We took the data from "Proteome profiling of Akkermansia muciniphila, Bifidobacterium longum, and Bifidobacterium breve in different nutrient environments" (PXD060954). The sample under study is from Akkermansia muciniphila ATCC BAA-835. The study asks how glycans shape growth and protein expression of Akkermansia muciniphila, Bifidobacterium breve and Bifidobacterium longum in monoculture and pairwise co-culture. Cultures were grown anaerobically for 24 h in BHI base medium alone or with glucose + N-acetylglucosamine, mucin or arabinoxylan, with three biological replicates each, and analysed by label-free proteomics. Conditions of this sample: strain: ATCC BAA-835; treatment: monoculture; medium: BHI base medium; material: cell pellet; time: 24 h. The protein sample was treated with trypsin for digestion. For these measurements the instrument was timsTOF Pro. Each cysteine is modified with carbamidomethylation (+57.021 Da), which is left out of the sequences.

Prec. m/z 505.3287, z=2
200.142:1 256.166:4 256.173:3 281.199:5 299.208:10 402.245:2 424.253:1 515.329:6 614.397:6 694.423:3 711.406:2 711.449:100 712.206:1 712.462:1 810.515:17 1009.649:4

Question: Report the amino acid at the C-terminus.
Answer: Arginine, R.

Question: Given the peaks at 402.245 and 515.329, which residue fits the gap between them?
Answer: The residue matching the gap of 113.084 is leucine or isoleucine (L/I), residue mass 113.084.

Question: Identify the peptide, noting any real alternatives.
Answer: AKVPVINLR
Assignment confidence: near certain, 99%

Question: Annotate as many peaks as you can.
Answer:
200.142,b2
281.199,b3-H2O
299.208,b3
402.245,y3
424.253,int(PVIN)
515.329,y4
614.397,y5
694.423,y6-NH3
711.449,y6
810.515,y7
1009.649,p

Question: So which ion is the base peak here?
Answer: m/z 711.449 is identified as y6, representing the last 6 residues (PVINLR), charge 1+.